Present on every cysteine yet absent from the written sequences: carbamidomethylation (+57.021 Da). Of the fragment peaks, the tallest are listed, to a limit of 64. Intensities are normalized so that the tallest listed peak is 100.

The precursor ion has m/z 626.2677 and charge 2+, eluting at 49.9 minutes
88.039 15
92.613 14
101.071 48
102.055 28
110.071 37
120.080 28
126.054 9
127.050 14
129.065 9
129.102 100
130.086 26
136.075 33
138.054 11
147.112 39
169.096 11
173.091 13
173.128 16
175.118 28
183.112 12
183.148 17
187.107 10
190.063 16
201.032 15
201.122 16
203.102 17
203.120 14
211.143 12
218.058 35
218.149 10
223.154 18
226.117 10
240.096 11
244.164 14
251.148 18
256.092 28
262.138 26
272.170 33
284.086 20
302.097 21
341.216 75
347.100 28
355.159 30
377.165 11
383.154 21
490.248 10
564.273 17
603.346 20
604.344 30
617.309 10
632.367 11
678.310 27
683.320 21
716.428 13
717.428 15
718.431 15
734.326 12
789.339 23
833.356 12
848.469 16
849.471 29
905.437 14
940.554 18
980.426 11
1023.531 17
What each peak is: 147.11 y1+ +K | 262.14 y2+ +D | 377.17 y3+ +D | 490.25 y4+ +L | 678.31 y6+ +GM | 905.44 y8+ +VQ | 218.06 b2+ +GC | 347.10 b3+ +E | 129.10 y1-H2O+ | 130.09 y1-NH3+ | 789.34 y7-NH3+ | 190.06 a2+ | 88.04 D immonium | 101.07 Q immonium | 102.06 E immonium
Plausible peptides:
* GCEVQGMLDDK, 90%
Formula: C49H82N14O20S2 | Calculated monoisotopic mass: 1250.5271 Da | Precursor mass error: -5.0 ppm | Cleavages seen: 7 of 10 | Protein: RNA helicase aquarius (AQR, A0A671V0T6) | Location: 597-607 | Organism: Sparus aurata | Neutral mass: 1250.521 Da | Residues the ladder does not order: G1-C2, V4-Q5, G6-M7

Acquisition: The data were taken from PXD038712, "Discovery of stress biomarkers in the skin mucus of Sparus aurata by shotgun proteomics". Derived from Sparus aurata. The sample: material: skin mucus; treatment: hypoxia. Peptides were produced with trypsin as the protease. Analysis was carried out on Q Exactive.